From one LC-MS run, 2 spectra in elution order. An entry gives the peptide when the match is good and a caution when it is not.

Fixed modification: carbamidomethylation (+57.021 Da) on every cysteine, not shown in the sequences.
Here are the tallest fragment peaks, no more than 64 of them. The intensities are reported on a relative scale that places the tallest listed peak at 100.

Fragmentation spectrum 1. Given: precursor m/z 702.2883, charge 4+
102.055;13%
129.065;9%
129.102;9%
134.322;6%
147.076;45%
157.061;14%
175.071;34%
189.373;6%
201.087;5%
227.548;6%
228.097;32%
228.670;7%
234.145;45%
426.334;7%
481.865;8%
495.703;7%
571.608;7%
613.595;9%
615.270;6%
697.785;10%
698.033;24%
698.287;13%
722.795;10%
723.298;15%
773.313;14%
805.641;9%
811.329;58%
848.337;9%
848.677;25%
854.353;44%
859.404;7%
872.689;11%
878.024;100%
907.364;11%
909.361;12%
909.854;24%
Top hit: SSAENTRQN[Deamidated]GSNDSDRYSDNEEDSK
Probability correct: 0.45
Lower-ranked matches: SSAENTRQNGSN[Deamidated]DSDRYSDNEEDSK (0.20); SSAENTRQNGSNDSDRYSDN[Deamidated]EEDSK (0.10); SSAEN[Deamidated]TRQNGSNDSDRYSDNEEDSK (0.10)
From protein: Lamina-associated polypeptide 2, isoforms beta/gamma (TMPO, P42167)
Marked peaks for the first candidate:
y2: 234.145
y12(2+): 722.795
y16(2+): 909.361
y20(3+): 773.313
y21(3+): 811.329
y22(3+): 854.353
y23(3+): 878.024
b2: 175.071
y1-H2O: 129.102
b2-H2O: 157.061
b3-H2O: 228.097
b12-H2O(2+): 615.270
a2: 147.076
parent-H2O(4+): 697.785
parent-NH3(4+): 698.033
internal AE: 201.087
immonium E: 102.055
parent-NH3(4+) M+1: 698.287
y12(2+) M+1: 723.298
y16(2+) M+1: 909.854

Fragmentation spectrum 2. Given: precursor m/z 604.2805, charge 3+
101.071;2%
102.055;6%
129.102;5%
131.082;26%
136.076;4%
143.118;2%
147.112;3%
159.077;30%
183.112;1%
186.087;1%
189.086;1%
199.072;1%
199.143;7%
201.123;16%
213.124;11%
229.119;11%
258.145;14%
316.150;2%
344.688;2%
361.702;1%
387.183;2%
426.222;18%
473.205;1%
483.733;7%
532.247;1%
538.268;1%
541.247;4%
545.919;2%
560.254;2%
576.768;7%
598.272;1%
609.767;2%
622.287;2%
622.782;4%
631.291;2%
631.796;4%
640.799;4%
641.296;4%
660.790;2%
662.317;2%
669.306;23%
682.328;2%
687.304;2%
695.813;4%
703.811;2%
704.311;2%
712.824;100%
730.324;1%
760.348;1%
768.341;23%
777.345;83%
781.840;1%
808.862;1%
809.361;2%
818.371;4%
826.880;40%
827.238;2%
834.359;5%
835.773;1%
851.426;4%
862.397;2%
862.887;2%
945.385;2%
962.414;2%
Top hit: SAVESGQADDERVREY
Probability correct: 0.99
Lower-ranked matches: -
Precursor error: +3.7 ppm
From protein: Immunoglobulin-binding protein 1 (IGBP1, P78318)
Marked peaks:
y5(2+): 361.702
y6(2+): 426.222
y7(2+): 483.733
y8(2+): 541.247
y9(2+): 576.768
y10(2+): 640.799
y11(2+): 669.306
y12(2+): 712.824
y13(2+): 777.345
y14(2+): 826.880
y15(2+): 862.397
b2: 159.077
b3: 258.145
b4: 387.183
y8-H2O(2+): 532.247
y10-H2O(2+): 631.796
y11-NH3(2+): 660.790
y12-NH3(2+): 704.311
y13-H2O(2+): 768.341
y14-NH3(2+): 818.371
a2: 131.082
parent-H2O(3+): 598.272
internal GQ: 186.087
internal VE-CO: 201.123
internal VE: 229.119
internal VES: 316.150
immonium Q: 101.071
immonium E: 102.055
immonium Y: 136.076
y10(2+) M+1: 641.296

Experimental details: The sample is from Homo sapiens. Experimental condition: material: colorectal tissue, microdissected cells (FFPE); clinical group: cancer. These are HCD spectra.